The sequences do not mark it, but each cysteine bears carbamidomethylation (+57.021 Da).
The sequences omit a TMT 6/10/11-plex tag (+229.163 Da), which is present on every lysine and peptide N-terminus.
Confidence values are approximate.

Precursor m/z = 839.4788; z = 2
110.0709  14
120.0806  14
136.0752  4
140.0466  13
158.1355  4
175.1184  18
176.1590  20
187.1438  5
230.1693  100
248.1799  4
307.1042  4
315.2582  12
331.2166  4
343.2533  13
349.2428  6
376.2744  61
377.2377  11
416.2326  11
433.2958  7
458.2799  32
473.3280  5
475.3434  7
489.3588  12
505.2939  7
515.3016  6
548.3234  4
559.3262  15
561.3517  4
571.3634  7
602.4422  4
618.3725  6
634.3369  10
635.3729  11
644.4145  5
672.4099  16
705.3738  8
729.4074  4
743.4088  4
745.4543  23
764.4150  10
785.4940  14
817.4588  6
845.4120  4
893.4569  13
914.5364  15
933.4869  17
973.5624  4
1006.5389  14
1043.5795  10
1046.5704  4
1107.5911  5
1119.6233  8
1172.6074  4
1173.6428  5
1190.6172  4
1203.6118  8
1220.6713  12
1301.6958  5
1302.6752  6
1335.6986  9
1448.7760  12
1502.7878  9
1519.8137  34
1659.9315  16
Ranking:
#1 FQEAIDLGSVTIR	0.90
PTMs: only the fixed ones | Molecular formula: C72[13C]4H125N18[15N]O23 | Precursor error: +7.8 ppm | Share of listed intensity explained: 31% | Source protein: Intraflagellar transport protein 122 homolog (NEMVEDRAFT_v1g244089, A7SB90) | Protein positions: 982-994 | Species: Nematostella vectensis
Ions assigned:
120.0806: imm. F
175.1184: y1
230.1693: tag ion
349.2428: a1
377.2377: b1
505.2939: b2
634.3369: b3
705.3738: b4
745.4543: y7
933.4869: b6
973.5624: y9
1046.5704: b7
1172.6074: b9-H2O
1173.6428: y11
1190.6172: b9
1301.6958: y12

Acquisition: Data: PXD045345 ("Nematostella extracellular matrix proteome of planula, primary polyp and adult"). In terms of species, the sample is from Nematostella vectensis. The sample: material: decellularized mesoglea (extracellular matrix). Digestion of the proteins employed trypsin. Data acquired on Q Exactive.